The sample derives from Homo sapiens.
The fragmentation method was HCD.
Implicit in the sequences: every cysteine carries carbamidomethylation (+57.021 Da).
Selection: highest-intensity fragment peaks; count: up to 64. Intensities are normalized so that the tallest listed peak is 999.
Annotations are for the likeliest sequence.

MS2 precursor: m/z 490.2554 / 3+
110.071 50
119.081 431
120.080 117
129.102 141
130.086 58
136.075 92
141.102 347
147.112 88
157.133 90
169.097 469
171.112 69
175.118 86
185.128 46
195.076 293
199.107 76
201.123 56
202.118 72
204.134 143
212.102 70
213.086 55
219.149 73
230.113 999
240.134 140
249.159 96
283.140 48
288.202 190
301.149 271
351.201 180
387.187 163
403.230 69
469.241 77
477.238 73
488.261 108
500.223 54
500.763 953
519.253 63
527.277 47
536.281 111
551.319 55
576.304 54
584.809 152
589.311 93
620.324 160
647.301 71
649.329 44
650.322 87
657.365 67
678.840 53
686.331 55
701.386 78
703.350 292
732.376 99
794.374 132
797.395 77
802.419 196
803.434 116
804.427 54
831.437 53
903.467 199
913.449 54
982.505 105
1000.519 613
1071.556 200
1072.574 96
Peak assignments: {"147.11": "y(1) +K", "204.13": "y(2) +G", "351.20": "y(3) +F", "488.26": "y(4) +H", "589.31": "y(5) +T", "703.35": "y(6) +N", "802.42": "y(7) +V", "903.47": "y(8) +T", "1000.52": "y(9) +P", "500.76": "y(9)++", "1071.56": "y(10) +A", "536.28": "y(10)++", "584.81": "y(11)++ +P", "620.32": "y(12)++ +A", "230.11": "b(2) +TQ", "301.15": "b(3) +A", "469.24": "b(5) +PA", "129.10": "y(1)-H2O", "130.09": "y(1)-NH3", "686.33": "y(6)-NH3", "982.51": "y(9)-H2O", "527.28": "y(10)-H2O++", "212.10": "b(2)-H2O", "213.09": "b(2)-NH3", "283.14": "b(3)-H2O", "649.33": "b(7)-H2O", "202.12": "a(2)", "141.10": "int(AP-CO)", "169.10": "int(AP)", "171.11": "int(PT-CO)", "199.11": "int(PT)", "201.12": "int(TV)", "240.13": "int(APA)", "500.22": "int(NTHF)", "650.32": "int(PTVNTH)", "110.07": "immonium H", "120.08": "immonium F"}
Rank 1: TQAPAPTVNTHFGK
Confidence in the match: confident, 99%
Molecular formula: C65H101N19O20
Precursor mass error: -1.8 ppm
Share of listed intensity explained: 71%
From protein: Neuroligin-3 (NLGN3, Q9NZ94)
Protein's organism: Homo sapiens
Order not fixed by the main ion series: T1-Q2